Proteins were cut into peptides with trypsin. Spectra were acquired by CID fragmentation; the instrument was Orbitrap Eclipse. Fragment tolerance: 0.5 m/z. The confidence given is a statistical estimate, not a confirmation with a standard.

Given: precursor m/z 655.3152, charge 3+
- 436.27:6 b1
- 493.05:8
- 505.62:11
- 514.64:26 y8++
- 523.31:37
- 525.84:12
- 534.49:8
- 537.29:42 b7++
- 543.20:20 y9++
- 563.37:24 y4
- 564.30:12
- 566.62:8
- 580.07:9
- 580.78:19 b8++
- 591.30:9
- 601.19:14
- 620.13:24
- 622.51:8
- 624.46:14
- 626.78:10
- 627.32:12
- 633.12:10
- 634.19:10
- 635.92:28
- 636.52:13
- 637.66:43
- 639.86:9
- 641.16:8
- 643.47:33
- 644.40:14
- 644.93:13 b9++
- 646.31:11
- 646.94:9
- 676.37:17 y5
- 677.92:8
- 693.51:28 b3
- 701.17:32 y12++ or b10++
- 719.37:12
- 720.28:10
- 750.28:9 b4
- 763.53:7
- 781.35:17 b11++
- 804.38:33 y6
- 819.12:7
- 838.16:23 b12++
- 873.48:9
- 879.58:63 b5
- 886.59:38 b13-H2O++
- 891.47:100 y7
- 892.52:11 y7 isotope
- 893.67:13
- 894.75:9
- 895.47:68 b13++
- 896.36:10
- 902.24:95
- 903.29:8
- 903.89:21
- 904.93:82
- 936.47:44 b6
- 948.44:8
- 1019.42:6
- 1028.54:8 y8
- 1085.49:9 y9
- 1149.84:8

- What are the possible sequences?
  [+304.2071]-MQEGEGHSQLC[+57.0215]LDR (confidence 0.99)

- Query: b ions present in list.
  b1, b3, b4, b5, b6, b7, b8, b9, b11, b12 and b13.

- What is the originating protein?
  General transcription factor 3C polypeptide 2 (Gtf3c2, Q8BL74), residues 814 to 827; number of other genes with the same peptide: 1.

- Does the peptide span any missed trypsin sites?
  There are none.

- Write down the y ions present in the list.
  y4, y5, y6, y7, y8 and y9.